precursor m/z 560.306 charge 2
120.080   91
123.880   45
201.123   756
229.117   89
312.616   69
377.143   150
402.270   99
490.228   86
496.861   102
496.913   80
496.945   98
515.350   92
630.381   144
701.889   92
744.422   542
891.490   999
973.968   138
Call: DIFNDLIAAK
Confidence: near certain, 99%
Elemental formula: C51H82N12O16
Theoretical neutral mass: 1118.5972 Da
Share of listed intensity explained: 83%
Cleavages seen: 5 of 9
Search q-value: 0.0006
Fragment matches:
* 120.08 = immonium F
* 201.12 = a2
* 229.12 = b2
* 377.14 = int. FND
* 402.27 = y4
* 490.23 = b4
* 515.35 = y5
* 630.38 = y6
* 744.42 = y7
* 891.49 = y8

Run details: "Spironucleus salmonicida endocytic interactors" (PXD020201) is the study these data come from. The sample was taken from Spironucleus salmonicida. The study looks at the endocytic system of Giardia lamblia and related metamonads, including clathrin heavy chain (CHC) and light chain across lineages. For Spironucleus salmonicida, HA-tagged CHC interactors were identified by native (non-cross-linked) co-immunoprecipitation, with co-IPs from non-transgenic wild-type parasites as controls. The sample: extract: native anti-HA co-immunoprecipitation eluate. The enzyme used for digestion was trypsin. Data acquired on Orbitrap Fusion Lumos.